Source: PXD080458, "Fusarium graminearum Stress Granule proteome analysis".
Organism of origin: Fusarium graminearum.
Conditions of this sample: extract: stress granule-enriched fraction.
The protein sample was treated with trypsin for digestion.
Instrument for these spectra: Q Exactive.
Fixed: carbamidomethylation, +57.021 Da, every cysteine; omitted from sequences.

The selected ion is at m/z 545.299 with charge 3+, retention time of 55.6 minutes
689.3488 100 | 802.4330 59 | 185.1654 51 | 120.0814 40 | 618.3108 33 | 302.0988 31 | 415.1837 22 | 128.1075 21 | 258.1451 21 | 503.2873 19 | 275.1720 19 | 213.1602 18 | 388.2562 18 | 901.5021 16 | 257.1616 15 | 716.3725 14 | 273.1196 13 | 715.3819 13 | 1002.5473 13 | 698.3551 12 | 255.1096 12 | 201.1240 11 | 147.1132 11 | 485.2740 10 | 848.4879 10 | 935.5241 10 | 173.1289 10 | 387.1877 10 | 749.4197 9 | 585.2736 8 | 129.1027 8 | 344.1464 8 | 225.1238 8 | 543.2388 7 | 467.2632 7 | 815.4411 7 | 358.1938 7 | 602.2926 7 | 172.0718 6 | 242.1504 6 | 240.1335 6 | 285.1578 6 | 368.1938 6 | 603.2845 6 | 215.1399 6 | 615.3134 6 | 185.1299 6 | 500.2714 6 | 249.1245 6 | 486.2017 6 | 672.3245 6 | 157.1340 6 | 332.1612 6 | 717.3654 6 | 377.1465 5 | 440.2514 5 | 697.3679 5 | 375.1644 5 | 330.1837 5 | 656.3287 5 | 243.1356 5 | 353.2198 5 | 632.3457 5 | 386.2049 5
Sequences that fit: {"VIGNTFTVIADDLQK": "99%"}
Modified residues: none
Calculated mass: 1632.8723 Da
Intensity explained: 74%
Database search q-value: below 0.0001
Interpreted peaks:
689.3488 100 <y6> | 802.4330 59 <y7> | 185.1654 51 <a2> | 120.0814 40 <immonium F> | 618.3108 33 <y5> | 302.0988 31 <int(ADD)> | 415.1837 22 <int(IADD)> | 128.1075 21 <unassigned> | 258.1451 21 <y2-NH3> | 503.2873 19 <y4> | 275.1720 19 <y2> | 213.1602 18 <b2> | 388.2562 18 <y3> | 901.5021 16 <y8> | 257.1616 15 <y2-H2O> | 716.3725 14 <unassigned> | 273.1196 13 <int(GNT)> | 715.3819 13 <b7-H2O> | 1002.5473 13 <y9> | 698.3551 12 <unassigned> | 255.1096 12 <int(GNT-H2O)> | 201.1240 11 <int(TV)> | 147.1132 11 <y1> | 485.2740 10 <b5> | 848.4879 10 <unassigned> | 935.5241 10 <unassigned> | 173.1289 10 <int(TV-CO)> | 387.1877 10 <unassigned> | 749.4197 9 <unassigned> | 585.2736 8 <unassigned> | 129.1027 8 <y1-H2O> | 344.1464 8 <int(DDL)> | 225.1238 8 <unassigned> | 543.2388 7 <unassigned> | 467.2632 7 <b5-H2O> | 815.4411 7 <unassigned> | 358.1938 7 <unassigned> | 602.2926 7 <unassigned> | 172.0718 6 <int(GN)> | 242.1504 6 <int(LQ)> | 240.1335 6 <unassigned> | 285.1578 6 <int(IGN)> | 368.1938 6 <unassigned> | 603.2845 6 <unassigned> | 215.1399 6 <unassigned> | 615.3134 6 <b6-NH3> | 185.1299 6 <int(IA)> | 500.2714 6 <unassigned> | 249.1245 6 <int(TF)> | 486.2017 6 <unassigned> | 672.3245 6 <y6-NH3> | 157.1340 6 <int(IA-CO)> | 332.1612 6 <unassigned> | 717.3654 6 <unassigned> | 377.1465 5 <unassigned> | 440.2514 5 <unassigned> | 697.3679 5 <unassigned> | 375.1644 5 <unassigned> | 330.1837 5 <unassigned> | 656.3287 5 <unassigned> | 243.1356 5 <unassigned> | 353.2198 5 <unassigned> | 632.3457 5 <b6> | 386.2049 5 <int(IGNT)>